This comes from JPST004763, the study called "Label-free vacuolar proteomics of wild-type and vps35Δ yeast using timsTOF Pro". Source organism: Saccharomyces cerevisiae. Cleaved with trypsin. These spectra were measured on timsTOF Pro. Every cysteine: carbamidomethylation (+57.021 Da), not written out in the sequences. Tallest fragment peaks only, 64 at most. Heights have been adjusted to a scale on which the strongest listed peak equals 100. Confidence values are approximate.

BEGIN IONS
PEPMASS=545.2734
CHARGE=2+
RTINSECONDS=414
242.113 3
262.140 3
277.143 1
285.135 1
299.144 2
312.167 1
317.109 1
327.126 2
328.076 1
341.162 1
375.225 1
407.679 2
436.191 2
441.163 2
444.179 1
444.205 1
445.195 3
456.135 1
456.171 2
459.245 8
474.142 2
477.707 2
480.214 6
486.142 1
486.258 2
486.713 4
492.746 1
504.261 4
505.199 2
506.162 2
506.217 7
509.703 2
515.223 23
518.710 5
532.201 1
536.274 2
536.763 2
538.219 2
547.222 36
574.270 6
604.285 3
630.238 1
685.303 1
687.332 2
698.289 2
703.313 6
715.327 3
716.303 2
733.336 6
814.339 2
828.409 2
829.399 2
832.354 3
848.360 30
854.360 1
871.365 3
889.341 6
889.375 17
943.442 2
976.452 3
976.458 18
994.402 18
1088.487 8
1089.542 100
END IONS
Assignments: p = 1089.542; y7 = 848.360; y8 = 976.458; y6 = 733.336; y8-NH3++ = 480.214; y4 = 504.261; b6 = 715.327; y2 = 262.140; y6-NH3 = 716.303; p-NH3++ = 536.763; b7 = 828.409; a6 = 687.332; p-H2O++ = 536.274; b8 = 943.442; y4-H2O = 486.258; b5-NH3++ = 285.135; y3 = 375.225
Likeliest peptide: LKDNDELDK
How sure: secure, 99%
Modified residues: none | Formula: C45H76N12O19 | Calculated mass: 1088.5350 Da | Backbone bonds with an ion: 7 of 8 | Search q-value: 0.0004 | Protein match: V-type ATPase assembly factor PKR1 (PKR1, Q03880) | Organism: Saccharomyces cerevisiae | Measured neutral mass: 1088.532 Da | Residues whose order the peaks leave open: N4-D5